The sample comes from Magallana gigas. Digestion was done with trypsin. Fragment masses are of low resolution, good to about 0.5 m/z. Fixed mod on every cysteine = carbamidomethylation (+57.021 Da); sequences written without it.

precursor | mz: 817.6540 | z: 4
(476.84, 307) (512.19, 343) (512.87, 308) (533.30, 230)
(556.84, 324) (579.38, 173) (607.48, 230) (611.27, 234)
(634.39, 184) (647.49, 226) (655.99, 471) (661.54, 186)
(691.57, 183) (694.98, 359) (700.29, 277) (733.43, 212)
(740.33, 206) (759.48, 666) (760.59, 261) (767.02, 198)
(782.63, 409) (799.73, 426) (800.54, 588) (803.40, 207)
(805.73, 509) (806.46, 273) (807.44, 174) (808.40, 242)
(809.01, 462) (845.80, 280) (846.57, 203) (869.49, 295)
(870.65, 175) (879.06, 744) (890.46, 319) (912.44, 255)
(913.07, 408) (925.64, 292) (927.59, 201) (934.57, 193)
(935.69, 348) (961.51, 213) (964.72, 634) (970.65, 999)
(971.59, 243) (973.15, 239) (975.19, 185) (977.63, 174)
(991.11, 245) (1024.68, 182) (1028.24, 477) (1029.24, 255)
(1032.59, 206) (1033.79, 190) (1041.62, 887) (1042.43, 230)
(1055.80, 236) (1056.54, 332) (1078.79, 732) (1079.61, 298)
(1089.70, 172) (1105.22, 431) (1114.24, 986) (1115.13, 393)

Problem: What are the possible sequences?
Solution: HGGMDIEETAATDPDSIIKEPVDIVTGVTEK
P(correct): 0.99

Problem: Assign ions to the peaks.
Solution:
y18++: 970.65
y21++: 1114.24
b10 or b30+++: 1041.62
b25+++: 879.06
y20++: 1078.79
b28+++: 964.72
y23+++: 800.54
y19++: 1028.24
b11++: 556.84
b8: 869.49
b6: 611.27
b12++: 607.48
y5: 533.30
y9: 961.51
y7: 733.43
b7: 740.33
b18++: 927.59
y22+++: 767.02
y6: 634.39
b8 M+1: 870.65
y11++: 579.38

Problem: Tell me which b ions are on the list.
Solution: b6, b7, b8, b11, b12, b18, b25 and b28.